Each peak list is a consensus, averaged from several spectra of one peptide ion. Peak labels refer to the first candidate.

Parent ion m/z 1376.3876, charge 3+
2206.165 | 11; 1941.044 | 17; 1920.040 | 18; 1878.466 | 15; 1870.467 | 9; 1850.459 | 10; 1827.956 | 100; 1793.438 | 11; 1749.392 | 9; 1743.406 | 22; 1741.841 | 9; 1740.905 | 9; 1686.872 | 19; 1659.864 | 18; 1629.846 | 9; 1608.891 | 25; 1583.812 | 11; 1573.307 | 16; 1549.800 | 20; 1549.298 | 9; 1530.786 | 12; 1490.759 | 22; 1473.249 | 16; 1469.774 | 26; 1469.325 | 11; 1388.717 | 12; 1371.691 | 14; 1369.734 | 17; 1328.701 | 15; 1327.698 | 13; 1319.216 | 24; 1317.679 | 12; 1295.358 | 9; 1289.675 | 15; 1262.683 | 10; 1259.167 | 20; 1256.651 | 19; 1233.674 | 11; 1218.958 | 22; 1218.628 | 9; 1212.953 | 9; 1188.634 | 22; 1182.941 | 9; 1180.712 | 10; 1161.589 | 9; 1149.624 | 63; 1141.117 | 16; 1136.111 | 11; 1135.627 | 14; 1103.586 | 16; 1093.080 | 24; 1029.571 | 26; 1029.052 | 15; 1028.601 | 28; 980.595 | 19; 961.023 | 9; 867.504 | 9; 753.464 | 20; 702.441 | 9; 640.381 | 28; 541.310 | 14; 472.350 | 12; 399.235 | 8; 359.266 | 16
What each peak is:
y3+ 359.266
y4+ 472.350
y6+ 702.441
y9+ 1028.601
y10+ 1188.634
y11+ 1317.679
y12+ 1388.717
y15+ 1659.864
y17+ 1827.956
y18+ 1941.044
y20+ 2206.165
y20++ 1103.586
y23++ 1259.167
y24++ 1327.698
y27++ 1473.249
y29++ 1573.307
y30++ 1629.846
y33++ 1793.438
y12-NH3+ 1371.691
y35-H2O++ 1870.467
b14-NH3+ 1369.734
Candidate: AAVKGN(deam)VIN(deam)LSLGFSHPVDHQLPAGITAEC(cam)PTQTEIVLK
Match confidence: very likely, 90%
Alternatives: -
Modifications: deamidation on N6, deamidation on N9 and carbamidomethylation on C30
Monoisotopic mass: 4126.1409 Da
Intensity explained: 37%
Backbone bonds with an ion: 17 of 38
Source protein: Large ribosomal subunit protein uL6 (rplF, P0AG55)
Position in protein: 96-134
Residues whose order the peaks leave open: A1-N6, V7-N9, S11-L12, G13-S15, P17-D19, H20-Q21, P23-A24, G25-T27, P31-Q33, T34-E35, V37-K39

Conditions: The sample under study is from Escherichia coli. These are HCD spectra.